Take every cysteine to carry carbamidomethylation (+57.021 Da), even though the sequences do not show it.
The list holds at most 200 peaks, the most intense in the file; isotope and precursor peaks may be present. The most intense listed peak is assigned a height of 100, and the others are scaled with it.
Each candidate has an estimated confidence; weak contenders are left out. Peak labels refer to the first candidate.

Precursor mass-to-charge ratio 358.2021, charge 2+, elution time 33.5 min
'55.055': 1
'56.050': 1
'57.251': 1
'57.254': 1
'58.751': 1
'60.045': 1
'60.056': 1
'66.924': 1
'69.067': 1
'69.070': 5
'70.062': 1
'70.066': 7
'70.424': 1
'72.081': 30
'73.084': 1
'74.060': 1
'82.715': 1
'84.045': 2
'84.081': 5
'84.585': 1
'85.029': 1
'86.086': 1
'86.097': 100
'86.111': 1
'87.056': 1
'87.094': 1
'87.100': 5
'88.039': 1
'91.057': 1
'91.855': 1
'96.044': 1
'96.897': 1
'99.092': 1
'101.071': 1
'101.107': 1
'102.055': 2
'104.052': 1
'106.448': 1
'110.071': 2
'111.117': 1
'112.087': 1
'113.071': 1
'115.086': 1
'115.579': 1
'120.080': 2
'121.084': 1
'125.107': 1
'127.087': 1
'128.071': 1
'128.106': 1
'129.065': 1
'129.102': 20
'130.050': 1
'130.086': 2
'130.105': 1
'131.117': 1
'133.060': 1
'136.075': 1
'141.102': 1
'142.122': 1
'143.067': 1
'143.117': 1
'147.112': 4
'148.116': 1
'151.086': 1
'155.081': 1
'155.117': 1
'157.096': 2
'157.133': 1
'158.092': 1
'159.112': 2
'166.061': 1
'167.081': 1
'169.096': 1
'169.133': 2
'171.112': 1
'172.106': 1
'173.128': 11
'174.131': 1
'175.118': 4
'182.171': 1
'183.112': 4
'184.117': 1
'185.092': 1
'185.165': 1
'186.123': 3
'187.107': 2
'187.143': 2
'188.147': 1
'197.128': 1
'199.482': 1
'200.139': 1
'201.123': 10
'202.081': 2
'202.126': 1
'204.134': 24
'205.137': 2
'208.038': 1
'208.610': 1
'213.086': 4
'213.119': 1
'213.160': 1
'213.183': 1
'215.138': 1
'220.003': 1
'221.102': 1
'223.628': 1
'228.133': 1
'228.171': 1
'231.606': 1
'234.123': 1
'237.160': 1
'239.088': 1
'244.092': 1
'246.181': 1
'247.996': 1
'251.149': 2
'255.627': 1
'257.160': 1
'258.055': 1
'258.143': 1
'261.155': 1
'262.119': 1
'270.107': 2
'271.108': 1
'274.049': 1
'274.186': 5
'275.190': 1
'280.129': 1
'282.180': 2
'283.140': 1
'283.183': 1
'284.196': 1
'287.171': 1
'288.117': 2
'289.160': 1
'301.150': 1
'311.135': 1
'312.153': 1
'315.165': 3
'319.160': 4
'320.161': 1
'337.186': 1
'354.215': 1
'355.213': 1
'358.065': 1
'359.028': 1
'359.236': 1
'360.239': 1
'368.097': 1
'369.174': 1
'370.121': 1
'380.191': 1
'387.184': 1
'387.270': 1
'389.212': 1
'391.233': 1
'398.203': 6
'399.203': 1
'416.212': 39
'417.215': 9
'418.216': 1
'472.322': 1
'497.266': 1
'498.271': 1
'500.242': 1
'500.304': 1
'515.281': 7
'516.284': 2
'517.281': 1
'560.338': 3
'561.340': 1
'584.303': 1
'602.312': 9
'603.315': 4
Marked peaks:
- y1+ +K, 147.112
- y2+ +G, 204.134
- y3+ +D, 319.160
- y4+ +P, 416.212
- y4++, 208.610
- y5+ +V, 515.281
- y5++, 258.143
- y6+ +S, 602.312
- b2+ +IS, 201.123
- y1-H2O+, 129.102
- y1-NH3+, 130.086
- y2-H2O+, 186.123
- y2-NH3+, 187.107
- y3-H2O+, 301.150
- y4-H2O+, 398.203
- y5-H2O+, 497.266
- y6-H2O+, 584.303
- b2-H2O+, 183.112
- b3-H2O+, 282.180
- a2+, 173.128
- internal VP-CO, 169.133
- internal PD-CO, 185.092
- internal VP, 197.128
- internal PD, 213.086
- internal PDG, 270.107
- internal VPD, 312.153
- internal VPDG, 369.174
- S immonium, 60.045
- P immonium, 70.066
- V immonium, 72.081
- K-NH3 immonium, 84.081
- L/I immonium, 86.097
- D immonium, 88.039
- K immonium, 101.107
- V immonium 13C, 73.084
- y1-H2O+ 13C, 130.105
- y1+ 13C, 148.116
- a2+ 13C, 174.131
- b2-H2O+ 13C, 184.117
- b2+ 13C, 202.126
- y2+ 13C, 205.137
- internal PDG 13C, 271.108
- b3-H2O+ 13C, 283.183
- y3+ 13C, 320.161
- y4-H2O+ 13C, 399.203
- y4+ 13C, 417.215
- y4+ 13C2, 418.216
- y5-H2O+ 13C, 498.271
- y5+ 13C, 516.284
- y6+ 13C, 603.315
Likeliest peptide: ISVPDGK
Conf.: confident
PTMs: none; Elemental formula: C31H54N8O11; Calculated monoisotopic mass: 714.3912 Da; Explained intensity: 80%; Cleavages seen: 6 of 6; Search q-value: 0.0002; Protein: Vacuolar transporter chaperone 3 complex subunit 3 (VTC3, Q02725); Species: Saccharomyces cerevisiae; Observed mass: 714.390 Da

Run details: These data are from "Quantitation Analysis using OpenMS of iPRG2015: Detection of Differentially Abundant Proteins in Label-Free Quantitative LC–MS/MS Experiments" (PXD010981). Sample from Saccharomyces cerevisiae. Benchmark study testing how statistical analysis affects the detection of differentially abundant proteins in label-free LC-MS/MS. Four samples with a constant yeast tryptic digest background were spiked with six proteins at different known amounts, and each sample was analysed in three acquisitions. This project holds the OpenMS analysis exported to mzTab. Recorded for this sample: strain: S288c (ATCC 204508); material: tryptic digest of whole cells with spiked-in protein digests; spike-in mixture: sample 1. Digest: trypsin. Measured on Q Exactive (HCD).